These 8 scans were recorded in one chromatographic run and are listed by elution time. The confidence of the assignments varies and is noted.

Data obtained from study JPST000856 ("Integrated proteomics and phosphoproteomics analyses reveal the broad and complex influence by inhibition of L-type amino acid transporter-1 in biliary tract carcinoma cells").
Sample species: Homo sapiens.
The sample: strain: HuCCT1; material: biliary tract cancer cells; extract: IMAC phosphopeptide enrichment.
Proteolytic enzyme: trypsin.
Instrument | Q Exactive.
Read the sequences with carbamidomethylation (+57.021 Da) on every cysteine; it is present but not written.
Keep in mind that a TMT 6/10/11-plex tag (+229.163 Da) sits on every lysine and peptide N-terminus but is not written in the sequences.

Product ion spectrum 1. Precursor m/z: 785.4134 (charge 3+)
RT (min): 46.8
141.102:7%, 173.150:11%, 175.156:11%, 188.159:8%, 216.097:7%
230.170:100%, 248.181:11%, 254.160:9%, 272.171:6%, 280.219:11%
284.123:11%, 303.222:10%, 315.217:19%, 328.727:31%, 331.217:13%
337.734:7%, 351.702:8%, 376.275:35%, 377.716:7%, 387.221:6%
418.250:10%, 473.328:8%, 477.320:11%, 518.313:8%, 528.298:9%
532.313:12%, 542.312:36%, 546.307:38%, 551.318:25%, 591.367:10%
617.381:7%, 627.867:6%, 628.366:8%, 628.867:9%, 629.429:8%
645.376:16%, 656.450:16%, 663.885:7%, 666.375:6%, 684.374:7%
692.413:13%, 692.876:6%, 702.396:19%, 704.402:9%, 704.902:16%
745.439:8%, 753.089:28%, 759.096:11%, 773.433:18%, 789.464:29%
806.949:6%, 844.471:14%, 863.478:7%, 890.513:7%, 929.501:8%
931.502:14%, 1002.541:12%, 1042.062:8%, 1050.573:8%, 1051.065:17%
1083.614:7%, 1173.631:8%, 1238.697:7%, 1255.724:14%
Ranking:
  KS[Phospho]PQSDPADTPTNTK [98%]
Modified residues: phosphorylation on S2
Calculated mass: 2353.2135 Da
Error: +2.1 ppm
Explained intensity: 37%
Identified fragments:
141.102:7% ?, 173.150:11% ?, 175.156:11% ?, 188.159:8% ?, 216.097:7% ?
230.170:100% tag ion, 248.181:11% ?, 254.160:9% ?, 272.171:6% ?, 280.219:11% ?
284.123:11% int(DPA), 303.222:10% ?, 315.217:19% ?, 328.727:31% b2-H3PO4++, 331.217:13% ?
337.734:7% ?, 351.702:8% ?, 376.275:35% y1+, 377.716:7% b2++, 387.221:6% ?
418.250:10% ?, 473.328:8% ?, 477.320:11% y2+, 518.313:8% ?, 528.298:9% ?
532.313:12% ?, 542.312:36% b6-H3PO4++, 546.307:38% ?, 551.318:25% ?, 591.367:10% y3+
617.381:7% ?, 627.867:6% ?, 628.366:8% ?, 628.867:9% ?, 629.429:8% ?
645.376:16% ?, 656.450:16% b2-H3PO4+, 663.885:7% ?, 666.375:6% ?, 684.374:7% ?
692.413:13% y4+, 692.876:6% ?, 702.396:19% ?, 704.402:9% ?, 704.902:16% ?
745.439:8% ?, 753.089:28% ?, 759.096:11% ?, 773.433:18% ?, 789.464:29% y5+
806.949:6% ?, 844.471:14% ?, 863.478:7% ?, 890.513:7% y6+, 929.501:8% ?
931.502:14% ?, 1002.541:12% ?, 1042.062:8% ?, 1050.573:8% ?, 1051.065:17% ?
1083.614:7% b6-H3PO4+, 1173.631:8% y9+, 1238.697:7% ?, 1255.724:14% ?

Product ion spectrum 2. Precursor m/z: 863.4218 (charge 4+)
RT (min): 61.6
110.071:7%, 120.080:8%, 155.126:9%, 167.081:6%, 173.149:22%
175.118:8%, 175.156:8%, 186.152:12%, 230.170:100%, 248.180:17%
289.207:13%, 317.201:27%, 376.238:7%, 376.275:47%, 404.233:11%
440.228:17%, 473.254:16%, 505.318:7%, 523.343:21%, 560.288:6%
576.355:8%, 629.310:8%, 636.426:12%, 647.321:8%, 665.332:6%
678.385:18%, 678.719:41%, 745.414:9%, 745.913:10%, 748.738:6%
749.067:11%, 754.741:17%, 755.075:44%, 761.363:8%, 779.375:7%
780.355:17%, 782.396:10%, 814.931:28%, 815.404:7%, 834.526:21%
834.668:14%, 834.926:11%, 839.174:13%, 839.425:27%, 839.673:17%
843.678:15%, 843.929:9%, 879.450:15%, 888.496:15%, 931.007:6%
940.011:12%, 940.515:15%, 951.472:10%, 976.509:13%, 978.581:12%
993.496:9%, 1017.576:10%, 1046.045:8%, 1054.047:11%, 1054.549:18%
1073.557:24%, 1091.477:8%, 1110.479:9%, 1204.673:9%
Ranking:
  SSSSSNAS[Phospho]GN[Deamidated]GGDGKEERPEGSPTLFK [80%]
  SSSSSNAS[Phospho]GNGGDGKEERPEGSPTLFK selected as M+1 [5%]
The 1 Da shift has two readings: isotope or deamidation.
Identified fragments (top candidate):
110.071:7% ?, 120.080:8% F immonium, 155.126:9% ?, 167.081:6% ?, 173.149:22% ?
175.118:8% ?, 175.156:8% ?, 186.152:12% ?, 230.170:100% tag ion, 248.180:17% ?
289.207:13% a1+, 317.201:27% b1+, 376.238:7% a2+, 376.275:47% y1+, 404.233:11% b2+
440.228:17% ?, 473.254:16% b3-H2O+, 505.318:7% ?, 523.343:21% y2+, 560.288:6% b4-H2O+
576.355:8% ?, 629.310:8% ?, 636.426:12% y3+, 647.321:8% b5-H2O+, 665.332:6% b5+
678.385:18% y14+++, 678.719:41% y14+++ iso1, 745.414:9% y11++, 745.913:10% y11++ iso1, 748.738:6% ?
749.067:11% ?, 754.741:17% y17+++, 755.075:44% y17+++ iso1, 761.363:8% b6-H2O+, 779.375:7% b6+
780.355:17% ?, 782.396:10% ?, 814.931:28% ?, 815.404:7% ?, 834.526:21% y5+
834.668:14% ?, 834.926:11% ?, 839.174:13% ?, 839.425:27% ?, 839.673:17% ?
843.678:15% ?, 843.929:9% ?, 879.450:15% ?, 888.496:15% ?, 931.007:6% ?
940.011:12% ?, 940.515:15% ?, 951.472:10% ?, 976.509:13% ?, 978.581:12% y7+
993.496:9% ?, 1017.576:10% ?, 1046.045:8% ?, 1054.047:11% ?, 1054.549:18% ?
1073.557:24% ?, 1091.477:8% b10-H3PO4+, 1110.479:9% ?, 1204.673:9% y9+

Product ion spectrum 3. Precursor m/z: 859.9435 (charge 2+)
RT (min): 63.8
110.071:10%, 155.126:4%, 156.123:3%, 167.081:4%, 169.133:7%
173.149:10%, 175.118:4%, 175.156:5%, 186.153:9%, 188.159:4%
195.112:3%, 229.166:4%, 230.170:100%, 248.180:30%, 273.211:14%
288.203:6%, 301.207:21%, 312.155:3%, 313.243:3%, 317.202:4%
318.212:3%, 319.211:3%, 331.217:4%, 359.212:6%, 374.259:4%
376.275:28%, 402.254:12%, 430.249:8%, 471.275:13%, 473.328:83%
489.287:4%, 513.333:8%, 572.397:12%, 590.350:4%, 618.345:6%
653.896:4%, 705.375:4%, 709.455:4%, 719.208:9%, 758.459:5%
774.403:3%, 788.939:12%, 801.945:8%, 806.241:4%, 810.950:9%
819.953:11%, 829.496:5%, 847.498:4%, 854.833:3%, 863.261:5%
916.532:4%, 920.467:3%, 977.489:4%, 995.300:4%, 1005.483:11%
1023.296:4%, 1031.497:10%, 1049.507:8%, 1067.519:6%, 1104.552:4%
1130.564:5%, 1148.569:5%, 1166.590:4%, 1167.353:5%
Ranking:
  ATSFS[Phospho]SAGEVPK [85%]
  ATS[Phospho]FSSAGEVPK [10%]
Positional isomers that this scan does not fully resolve.
Modified residues: phosphorylation on S5
Calculated mass: 1717.8694 Da
Error: +1.8 ppm
Explained intensity: 55%
Identified fragments (top candidate):
110.071:10% ?, 155.126:4% ?, 156.123:3% ?, 167.081:4% ?, 169.133:7% ?
173.149:10% ?, 175.118:4% ?, 175.156:5% ?, 186.153:9% ?, 188.159:4% ?
195.112:3% ?, 229.166:4% ?, 230.170:100% tag ion, 248.180:30% ?, 273.211:14% a1+
288.203:6% ?, 301.207:21% b1+, 312.155:3% ?, 313.243:3% ?, 317.202:4% ?
318.212:3% ?, 319.211:3% ?, 331.217:4% ?, 359.212:6% ?, 374.259:4% a2+
376.275:28% y1+, 402.254:12% b2+, 430.249:8% ?, 471.275:13% b3-H2O+, 473.328:83% y2+
489.287:4% b3+, 513.333:8% ?, 572.397:12% y3+, 590.350:4% ?, 618.345:6% b4-H2O+
653.896:4% ?, 705.375:4% b5-H3PO4+, 709.455:4% ?, 719.208:9% ?, 758.459:5% y5+
774.403:3% ?, 788.939:12% ?, 801.945:8% ?, 806.241:4% ?, 810.950:9% precursor-H3PO4++
819.953:11% ?, 829.496:5% y6+, 847.498:4% ?, 854.833:3% ?, 863.261:5% ?
916.532:4% y7+, 920.467:3% b8-H3PO4+, 977.489:4% ?, 995.300:4% ?, 1005.483:11% ?
1023.296:4% ?, 1031.497:10% ?, 1049.507:8% b9-H3PO4+, 1067.519:6% ?, 1104.552:4% ?
1130.564:5% ?, 1148.569:5% b10-H3PO4+, 1166.590:4% ?, 1167.353:5% ?

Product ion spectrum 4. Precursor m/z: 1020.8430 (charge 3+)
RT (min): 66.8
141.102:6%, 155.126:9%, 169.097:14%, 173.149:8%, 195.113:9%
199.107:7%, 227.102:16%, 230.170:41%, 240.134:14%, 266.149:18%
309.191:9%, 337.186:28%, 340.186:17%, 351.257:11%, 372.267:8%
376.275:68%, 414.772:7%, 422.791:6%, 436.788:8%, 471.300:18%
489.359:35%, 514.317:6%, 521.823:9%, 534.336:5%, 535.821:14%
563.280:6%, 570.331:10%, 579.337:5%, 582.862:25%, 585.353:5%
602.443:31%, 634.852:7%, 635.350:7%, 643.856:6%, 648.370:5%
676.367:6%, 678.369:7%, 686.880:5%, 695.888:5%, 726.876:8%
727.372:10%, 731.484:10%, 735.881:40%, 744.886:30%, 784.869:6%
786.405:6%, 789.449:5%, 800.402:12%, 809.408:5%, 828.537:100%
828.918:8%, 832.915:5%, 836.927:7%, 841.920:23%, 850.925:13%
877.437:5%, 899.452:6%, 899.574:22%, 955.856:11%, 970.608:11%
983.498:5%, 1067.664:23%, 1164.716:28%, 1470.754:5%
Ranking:
  KRESES[Phospho]ESDET[Phospho]PPAAPQ[Deamidated]LIK [90%]
Modified residues: phosphorylation on S6, phosphorylation on T11 and deamidation on Q17
Calculated mass: 3059.5074 Da
Error: -0.1 ppm
Explained intensity: 70%
Identified fragments:
141.102:6% int(PA-CO), 155.126:9% ?, 169.097:14% int(PA), 173.149:8% ?, 195.113:9% int(PP)
199.107:7% int(PQ[Deamidated]-CO), 227.102:16% int(PQ[Deamidated]), 230.170:41% tag ion, 240.134:14% int(PAA), 266.149:18% int(PPA)
309.191:9% ?, 337.186:28% int(PPAA), 340.186:17% int(PQ[Deamidated]L), 351.257:11% ?, 372.267:8% b2++
376.275:68% y1+, 414.772:7% y5++, 422.791:6% ?, 436.788:8% b3++, 471.300:18% b4-H2O++
489.359:35% y2+, 514.317:6% ?, 521.823:9% ?, 534.336:5% y8++, 535.821:14% b5-H2O++
563.280:6% int(PPAAPQ[Deamidated]), 570.331:10% ?, 579.337:5% b6-H3PO4++, 582.862:25% y9++, 585.353:5% ?
602.443:31% y3+, 634.852:7% ?, 635.350:7% ?, 643.856:6% b7-H3PO4++, 648.370:5% ?
676.367:6% ?, 678.369:7% ?, 686.880:5% ?, 695.888:5% ?, 726.876:8% ?
727.372:10% ?, 731.484:10% y4+, 735.881:40% ?, 744.886:30% b9-H3PO4++, 784.869:6% b9-H2O++
786.405:6% y12-H2O++, 789.449:5% ?, 800.402:12% ?, 809.408:5% b10-H3PO4++, 828.537:100% y5+
828.918:8% ?, 832.915:5% ?, 836.927:7% ?, 841.920:23% ?, 850.925:13% ?
877.437:5% ?, 899.452:6% ?, 899.574:22% y6+, 955.856:11% ?, 970.608:11% y7+
983.498:5% ?, 1067.664:23% y8+, 1164.716:28% y9+, 1470.754:5% ?

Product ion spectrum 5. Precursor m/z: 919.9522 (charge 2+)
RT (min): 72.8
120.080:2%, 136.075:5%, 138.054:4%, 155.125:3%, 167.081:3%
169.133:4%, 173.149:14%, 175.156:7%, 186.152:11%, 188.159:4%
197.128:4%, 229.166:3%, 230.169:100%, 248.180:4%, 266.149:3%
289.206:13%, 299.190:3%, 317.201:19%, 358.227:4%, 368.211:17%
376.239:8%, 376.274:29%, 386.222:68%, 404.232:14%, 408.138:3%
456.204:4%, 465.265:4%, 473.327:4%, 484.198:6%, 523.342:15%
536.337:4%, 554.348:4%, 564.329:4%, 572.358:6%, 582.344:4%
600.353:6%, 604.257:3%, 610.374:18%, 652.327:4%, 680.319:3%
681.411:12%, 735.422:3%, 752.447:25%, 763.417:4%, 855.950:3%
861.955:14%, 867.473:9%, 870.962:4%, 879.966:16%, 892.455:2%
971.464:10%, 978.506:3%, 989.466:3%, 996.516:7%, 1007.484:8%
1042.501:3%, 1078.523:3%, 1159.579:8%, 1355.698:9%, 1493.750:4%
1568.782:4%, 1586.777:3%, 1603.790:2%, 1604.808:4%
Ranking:
  SS[Phospho]PVYEDAASFK [98%]
Modified residues: phosphorylation on S2
Calculated mass: 1837.8905 Da
Error: -0.4 ppm
Explained intensity: 64%
Identified fragments:
120.080:2% F immonium, 136.075:5% Y immonium, 138.054:4% ?, 155.125:3% ?, 167.081:3% ?
169.133:4% int(PV-CO), 173.149:14% ?, 175.156:7% ?, 186.152:11% ?, 188.159:4% ?
197.128:4% int(PV), 229.166:3% ?, 230.169:100% tag ion, 248.180:4% ?, 266.149:3% ?
289.206:13% a1+, 299.190:3% ?, 317.201:19% b1+, 358.227:4% ?, 368.211:17% ?
376.239:8% ?, 376.274:29% y1+, 386.222:68% b2-H3PO4+, 404.232:14% ?, 408.138:3% int(YED)
456.204:4% a2+, 465.265:4% ?, 473.327:4% ?, 484.198:6% b2+, 523.342:15% y2+
536.337:4% ?, 554.348:4% ?, 564.329:4% ?, 572.358:6% ?, 582.344:4% b4-H3PO4+
600.353:6% ?, 604.257:3% int(PVYED), 610.374:18% y3+, 652.327:4% a4+, 680.319:3% b4+
681.411:12% y4+, 735.422:3% y5-NH3+, 752.447:25% y5+, 763.417:4% ?, 855.950:3% ?
861.955:14% ?, 867.473:9% y6+, 870.962:4% precursor-H3PO4++, 879.966:16% ?, 892.455:2% ?
971.464:10% ?, 978.506:3% y7-H2O+, 989.466:3% b7-H3PO4+, 996.516:7% y7+, 1007.484:8% ?
1042.501:3% ?, 1078.523:3% ?, 1159.579:8% y8+, 1355.698:9% y10+, 1493.750:4% ?
1568.782:4% ?, 1586.777:3% ?, 1603.790:2% ?, 1604.808:4% ?

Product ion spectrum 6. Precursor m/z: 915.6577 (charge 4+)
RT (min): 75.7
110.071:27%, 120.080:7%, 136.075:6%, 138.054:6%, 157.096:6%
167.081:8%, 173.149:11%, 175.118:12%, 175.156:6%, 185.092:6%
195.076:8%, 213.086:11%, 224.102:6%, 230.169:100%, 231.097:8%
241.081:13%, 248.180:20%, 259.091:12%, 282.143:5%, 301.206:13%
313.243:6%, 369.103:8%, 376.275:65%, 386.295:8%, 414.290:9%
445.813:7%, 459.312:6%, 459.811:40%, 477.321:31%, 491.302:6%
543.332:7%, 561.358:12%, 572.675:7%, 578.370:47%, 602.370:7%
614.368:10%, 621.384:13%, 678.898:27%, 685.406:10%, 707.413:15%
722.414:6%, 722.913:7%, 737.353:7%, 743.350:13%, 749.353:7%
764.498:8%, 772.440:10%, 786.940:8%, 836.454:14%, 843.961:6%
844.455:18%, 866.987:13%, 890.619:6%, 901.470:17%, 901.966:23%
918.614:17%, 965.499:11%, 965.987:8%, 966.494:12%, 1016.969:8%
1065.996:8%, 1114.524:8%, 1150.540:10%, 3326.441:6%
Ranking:
  ALFKPPEDSQDDES[Phospho]DS[Phospho]DAEEEQTTK selected as M+1 [95%]
Modified residues: phosphorylation on S14 and phosphorylation on S16
Calculated mass: 3657.6105 Da
Explained intensity: 56%
Identified fragments:
110.071:27% ?, 120.080:7% F immonium, 136.075:6% ?, 138.054:6% ?, 157.096:6% ?
167.081:8% ?, 173.149:11% ?, 175.118:12% ?, 175.156:6% ?, 185.092:6% ?
195.076:8% ?, 213.086:11% ?, 224.102:6% ?, 230.169:100% tag ion, 231.097:8% ?
241.081:13% ?, 248.180:20% ?, 259.091:12% ?, 282.143:5% ?, 301.206:13% b1+
313.243:6% ?, 369.103:8% ?, 376.275:65% y1+, 386.295:8% a2+, 414.290:9% b2+
445.813:7% ?, 459.312:6% y2-H2O+, 459.811:40% b4++, 477.321:31% y2+, 491.302:6% ?
543.332:7% ?, 561.358:12% b3+, 572.675:7% ?, 578.370:47% y3+, 602.370:7% ?
614.368:10% ?, 621.384:13% b7++, 678.898:27% b8++, 685.406:10% ?, 707.413:15% ?
722.414:6% b9++, 722.913:7% b9++ iso1, 737.353:7% ?, 743.350:13% ?, 749.353:7% ?
764.498:8% ?, 772.440:10% ?, 786.940:8% ?, 836.454:14% ?, 843.961:6% b11++
844.455:18% b11++ iso1, 866.987:13% ?, 890.619:6% a4+, 901.470:17% b12++, 901.966:23% b12++ iso1
918.614:17% b4+, 965.499:11% ?, 965.987:8% b13++, 966.494:12% b13++ iso1, 1016.969:8% ?
1065.996:8% ?, 1114.524:8% ?, 1150.540:10% ?, 3326.441:6% ?

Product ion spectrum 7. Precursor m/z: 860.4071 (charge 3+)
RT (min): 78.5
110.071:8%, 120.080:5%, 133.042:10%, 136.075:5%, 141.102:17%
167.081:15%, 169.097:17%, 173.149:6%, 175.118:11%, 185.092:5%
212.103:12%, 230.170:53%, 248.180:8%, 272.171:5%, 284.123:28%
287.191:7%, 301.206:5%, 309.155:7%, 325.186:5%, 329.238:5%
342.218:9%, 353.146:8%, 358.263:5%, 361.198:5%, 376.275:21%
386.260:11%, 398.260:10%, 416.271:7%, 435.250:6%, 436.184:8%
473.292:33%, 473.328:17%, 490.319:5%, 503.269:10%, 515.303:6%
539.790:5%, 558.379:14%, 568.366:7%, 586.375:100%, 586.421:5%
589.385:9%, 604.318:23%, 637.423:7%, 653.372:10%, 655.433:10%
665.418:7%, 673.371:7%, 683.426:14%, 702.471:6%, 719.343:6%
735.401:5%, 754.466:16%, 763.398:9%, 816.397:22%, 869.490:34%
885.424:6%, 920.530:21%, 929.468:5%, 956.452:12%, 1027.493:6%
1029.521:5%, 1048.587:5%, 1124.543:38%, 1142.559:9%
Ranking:
  GVSLPADCTGAVPAAS[Phospho]PDTAAWR [99%]
Modified residues: phosphorylation on S16
Calculated mass: 2578.2090 Da
Error: -3.7 ppm
Explained intensity: 65%
Identified fragments:
110.071:8% ?, 120.080:5% ?, 133.042:10% C(cam) immonium, 136.075:5% ?, 141.102:17% int(PA-CO)
167.081:15% ?, 169.097:17% int(PA), 173.149:6% ?, 175.118:11% y1+, 185.092:5% ?
212.103:12% ?, 230.170:53% tag ion, 248.180:8% ?, 272.171:5% ?, 284.123:28% int(PAD)
287.191:7% b1+, 301.206:5% ?, 309.155:7% ?, 325.186:5% int(GAVP), 329.238:5% ?
342.218:9% ?, 353.146:8% ?, 358.263:5% a2+, 361.198:5% y2+, 376.275:21% ?
386.260:11% b2+, 398.260:10% ?, 416.271:7% ?, 435.250:6% ?, 436.184:8% ?
473.292:33% b3+, 473.328:17% ?, 490.319:5% ?, 503.269:10% y4+, 515.303:6% ?
539.790:5% ?, 558.379:14% a4+, 568.366:7% b4-H2O+, 586.375:100% b4+, 586.421:5% ?
589.385:9% ?, 604.318:23% y5+, 637.423:7% ?, 653.372:10% ?, 655.433:10% a5+
665.418:7% b5-H2O+, 673.371:7% ?, 683.426:14% b5+, 702.471:6% ?, 719.343:6% y6+
735.401:5% ?, 754.466:16% b6+, 763.398:9% ?, 816.397:22% y7+, 869.490:34% b7+
885.424:6% y8-H3PO4+, 920.530:21% ?, 929.468:5% ?, 956.452:12% y9-H3PO4+, 1027.493:6% y10-H3PO4+
1029.521:5% b8+, 1048.587:5% ?, 1124.543:38% y11-H3PO4+, 1142.559:9% ?

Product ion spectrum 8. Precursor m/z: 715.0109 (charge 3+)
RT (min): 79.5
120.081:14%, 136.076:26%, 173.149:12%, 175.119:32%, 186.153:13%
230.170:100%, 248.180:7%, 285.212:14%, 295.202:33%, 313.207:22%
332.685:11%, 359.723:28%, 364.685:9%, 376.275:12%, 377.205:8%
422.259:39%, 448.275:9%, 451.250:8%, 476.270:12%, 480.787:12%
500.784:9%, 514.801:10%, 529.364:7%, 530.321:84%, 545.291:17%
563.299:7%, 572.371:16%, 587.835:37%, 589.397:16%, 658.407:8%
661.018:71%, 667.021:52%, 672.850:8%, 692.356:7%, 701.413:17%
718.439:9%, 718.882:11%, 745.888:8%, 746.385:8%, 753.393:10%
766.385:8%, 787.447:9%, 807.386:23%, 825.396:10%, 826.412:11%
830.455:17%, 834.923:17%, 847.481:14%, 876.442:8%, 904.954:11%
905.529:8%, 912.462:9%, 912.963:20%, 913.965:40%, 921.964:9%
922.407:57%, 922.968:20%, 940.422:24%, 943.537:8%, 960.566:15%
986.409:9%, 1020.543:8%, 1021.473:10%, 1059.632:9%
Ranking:
  M[Oxidation]YS[Phospho]FDDVLEEGKR [99%]
Modified residues: oxidation on M1 and phosphorylation on S3
Calculated mass: 2142.0110 Da
Error: -0.1 ppm
Explained intensity: 46%
Identified fragments:
120.081:14% F immonium, 136.076:26% Y immonium, 173.149:12% ?, 175.119:32% y1+, 186.153:13% ?
230.170:100% tag ion, 248.180:7% ?, 285.212:14% ?, 295.202:33% y3++, 313.207:22% ?
332.685:11% ?, 359.723:28% y4++, 364.685:9% ?, 376.275:12% ?, 377.205:8% b1+
422.259:39% ?, 448.275:9% ?, 451.250:8% ?, 476.270:12% b2-CH4SO+, 480.787:12% y6++
500.784:9% ?, 514.801:10% ?, 529.364:7% ?, 530.321:84% y7++, 545.291:17% ?
563.299:7% ?, 572.371:16% y3-NH3+, 587.835:37% y8++, 589.397:16% y3+, 658.407:8% ?
661.018:71% ?, 667.021:52% ?, 672.850:8% ?, 692.356:7% ?, 701.413:17% y4-NH3+
718.439:9% y4+, 718.882:11% y10++, 745.888:8% ?, 746.385:8% ?, 753.393:10% y11-H3PO4++
766.385:8% ?, 787.447:9% ?, 807.386:23% ?, 825.396:10% ?, 826.412:11% ?
830.455:17% y5-NH3+, 834.923:17% y12-H3PO4++, 847.481:14% y5+, 876.442:8% ?, 904.954:11% ?
905.529:8% ?, 912.462:9% ?, 912.963:20% ?, 913.965:40% ?, 921.964:9% ?
922.407:57% ?, 922.968:20% ?, 940.422:24% ?, 943.537:8% y6-NH3+, 960.566:15% y6+
986.409:9% b6-H3PO4+, 1020.543:8% ?, 1021.473:10% ?, 1059.632:9% y7+